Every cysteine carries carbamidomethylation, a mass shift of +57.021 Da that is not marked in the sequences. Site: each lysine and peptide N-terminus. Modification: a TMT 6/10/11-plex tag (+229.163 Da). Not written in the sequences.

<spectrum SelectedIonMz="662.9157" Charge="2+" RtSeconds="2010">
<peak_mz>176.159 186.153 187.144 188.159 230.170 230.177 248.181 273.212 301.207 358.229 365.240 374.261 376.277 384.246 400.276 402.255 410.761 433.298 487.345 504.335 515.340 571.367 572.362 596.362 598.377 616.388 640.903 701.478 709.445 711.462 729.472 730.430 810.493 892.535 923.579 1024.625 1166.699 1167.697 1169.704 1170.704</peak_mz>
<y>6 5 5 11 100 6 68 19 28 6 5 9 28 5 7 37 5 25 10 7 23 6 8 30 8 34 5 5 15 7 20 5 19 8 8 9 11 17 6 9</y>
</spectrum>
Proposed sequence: ATITLYGK
Confidence: almost certain, 99%
Formula: C56[13C]8H107N11[15N]2O16
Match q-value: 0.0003
Protein match: hyaluronoglucosaminidase (Cemip2, A0A0G2JZA7)
Protein positions: 200-207
Organism: Rattus norvegicus
Explained peaks:
cleaved tag: 230.170
b2: 402.255
b4: 616.388
y3: 596.362
y1: 376.277
b1: 301.207
y2: 433.298
b3: 515.340
b5: 729.472
y5: 810.493
a1: 273.212
y4: 709.445
a3: 487.345
y7: 1024.625
a2: 374.261
b6: 892.535
b4-H2O: 598.377
y6: 923.579
b5-H2O: 711.462
a5: 701.478
b2-H2O: 384.246

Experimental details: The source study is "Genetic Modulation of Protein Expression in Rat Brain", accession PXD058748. The sample under study is from Rattus norvegicus. Digestion of the proteins employed trypsin. Spectra were acquired by HCD fragmentation; the instrument was Orbitrap Fusion.